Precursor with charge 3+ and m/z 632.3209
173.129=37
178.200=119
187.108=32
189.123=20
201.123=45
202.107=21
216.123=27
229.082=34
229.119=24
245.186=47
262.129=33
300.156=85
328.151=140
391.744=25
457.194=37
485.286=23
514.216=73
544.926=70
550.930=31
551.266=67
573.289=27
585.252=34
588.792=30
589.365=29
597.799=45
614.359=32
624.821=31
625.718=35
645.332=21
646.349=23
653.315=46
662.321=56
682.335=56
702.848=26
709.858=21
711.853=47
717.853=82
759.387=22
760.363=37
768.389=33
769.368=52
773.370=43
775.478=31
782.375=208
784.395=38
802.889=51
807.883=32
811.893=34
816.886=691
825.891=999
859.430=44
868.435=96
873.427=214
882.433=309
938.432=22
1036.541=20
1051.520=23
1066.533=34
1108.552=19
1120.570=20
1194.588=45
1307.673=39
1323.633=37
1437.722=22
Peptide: [Acetyl]-ADVEGAKAKAHQDAESIL - confident
Modified residues: acetylation on the N-terminus; Elemental formula: C80H131N23O30; Theoretical neutral mass: 1893.9432 Da; Cleavages seen: 12 of 17; Organism: Physcomitrium patens; Precursor neutral mass: 1893.941 Da
Explained peaks:
  173.13 int SI-CO
  201.12 int SI
  229.08 b2
  229.12 int VE
  245.19 y2
  300.16 a3
  328.15 b3
  457.19 b4
  514.22 b5
  585.25 b6
  624.82 b12++
  682.34 b13++
  717.85 b14++
  773.37 b15-H2O++
  782.38 b15++
  816.89 b16-H2O++
  825.89 b16++
  873.43 b17-H2O++
  882.43 b17++
  1120.57 b11

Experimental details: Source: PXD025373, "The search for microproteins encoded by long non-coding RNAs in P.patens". This one is from Physcomitrium patens. Peptidomic mass spectrometry of the moss Physcomitrella patens was used to validate translation of small open reading frames predicted in long non-coding RNAs. Recorded for this sample: material: gametophore; extract: endogenous peptides. There was no protease digestion in this experiment. Fragment spectra were generated by HCD and measured on Q Exactive HF.